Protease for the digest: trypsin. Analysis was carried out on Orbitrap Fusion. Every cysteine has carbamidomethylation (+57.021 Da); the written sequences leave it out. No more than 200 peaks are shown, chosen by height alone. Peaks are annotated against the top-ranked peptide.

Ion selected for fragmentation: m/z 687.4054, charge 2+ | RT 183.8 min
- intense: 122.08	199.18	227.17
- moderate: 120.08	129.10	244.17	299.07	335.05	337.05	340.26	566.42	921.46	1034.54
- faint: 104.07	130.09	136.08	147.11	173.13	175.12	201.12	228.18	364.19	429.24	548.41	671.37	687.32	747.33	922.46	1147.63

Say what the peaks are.
129.10,y1-H2O+
130.09,y1-NH3+
136.08,Y immonium
147.11,y1+
173.13,internal LS-CO
199.18,a2+
201.12,internal LS
227.17,b2+
228.18,b2+ isotope
244.17,y2+
340.26,b3+
364.19,internal LSY
429.24,y4+
671.37,y6+
921.46,y8+
922.46,y8+ isotope
1034.54,y9+
1147.63,y10+

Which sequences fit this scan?
  LLLLSYLEGQPK [very high]

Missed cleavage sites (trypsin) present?
The peptide contains none.

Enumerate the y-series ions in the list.
y1, y2, y4, y6, y8, y9 and y10.

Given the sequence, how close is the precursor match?
The mass error is -0.3 ppm, as the calculated m/z is 687.4056.

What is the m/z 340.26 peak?
m/z: 340.26 | Ion: b3+ | Description: the first 3 residues (LLL), charge 1+